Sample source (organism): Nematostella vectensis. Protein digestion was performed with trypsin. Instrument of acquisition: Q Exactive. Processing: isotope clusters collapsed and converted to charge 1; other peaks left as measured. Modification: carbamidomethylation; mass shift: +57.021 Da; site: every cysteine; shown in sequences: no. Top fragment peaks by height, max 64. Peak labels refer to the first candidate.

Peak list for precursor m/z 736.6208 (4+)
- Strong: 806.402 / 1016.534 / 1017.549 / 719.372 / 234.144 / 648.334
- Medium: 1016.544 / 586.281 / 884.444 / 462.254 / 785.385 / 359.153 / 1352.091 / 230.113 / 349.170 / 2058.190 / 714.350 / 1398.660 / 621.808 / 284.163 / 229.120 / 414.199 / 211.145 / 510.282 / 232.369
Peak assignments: 234.144 [y2], 349.170 [y3], 462.254 [y4], 648.334 [y5], 719.372 [y6], 806.402 [y7], 1016.544 [y9], 586.281 [b6], 785.385 [b8], 884.444 [b9], 621.808 [b12²⁺], 211.145 [internal-PL], 229.120 [internal-LD], 230.113 [internal-TQ], 359.153 [internal-TQE], 414.199 [internal-DVQA]
What it could be: {"GKADDVQAVTQELLADASDPLSAWLDSK": "90%"}
Molecular formula: C127H203N33O47; Explained intensity: 67%; Bond coverage: 11 of 27; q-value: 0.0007; Organism: Nematostella vectensis; Observed mass: 2942.454 Da